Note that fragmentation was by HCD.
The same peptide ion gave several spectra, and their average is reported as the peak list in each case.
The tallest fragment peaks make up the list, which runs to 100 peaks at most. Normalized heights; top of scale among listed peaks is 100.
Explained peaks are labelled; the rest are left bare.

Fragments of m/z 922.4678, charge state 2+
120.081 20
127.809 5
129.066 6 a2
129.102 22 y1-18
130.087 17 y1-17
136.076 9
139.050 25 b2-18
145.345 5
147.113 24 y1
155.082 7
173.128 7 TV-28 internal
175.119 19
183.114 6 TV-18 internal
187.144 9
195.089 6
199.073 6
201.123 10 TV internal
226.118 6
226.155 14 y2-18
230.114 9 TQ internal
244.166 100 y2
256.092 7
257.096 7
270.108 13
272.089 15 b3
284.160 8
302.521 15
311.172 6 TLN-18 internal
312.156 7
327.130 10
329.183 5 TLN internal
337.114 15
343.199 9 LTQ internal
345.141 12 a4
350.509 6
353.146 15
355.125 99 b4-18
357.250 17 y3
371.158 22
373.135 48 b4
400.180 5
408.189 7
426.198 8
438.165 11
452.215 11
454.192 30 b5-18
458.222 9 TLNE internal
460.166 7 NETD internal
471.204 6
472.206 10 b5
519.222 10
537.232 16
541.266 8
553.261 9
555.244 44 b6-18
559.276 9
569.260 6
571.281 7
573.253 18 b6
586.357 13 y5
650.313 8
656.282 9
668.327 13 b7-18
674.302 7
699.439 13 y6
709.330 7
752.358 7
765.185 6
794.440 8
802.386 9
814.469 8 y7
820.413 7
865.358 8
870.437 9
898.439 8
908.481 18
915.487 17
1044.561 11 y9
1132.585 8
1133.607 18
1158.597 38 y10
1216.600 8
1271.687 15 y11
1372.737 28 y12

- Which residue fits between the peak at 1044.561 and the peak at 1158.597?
  The gap amounts to 114.036; the matching residue is asparagine (N) at residue mass 114.043.

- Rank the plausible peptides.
  [+42.0106]-GGDTVTLNETDLTQIPK
Match probability: 0.99
Also possible: none

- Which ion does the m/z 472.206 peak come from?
  The signal at m/z 472.206 corresponds to b5, namely the first 5 residues (GGDTV), charge 1+.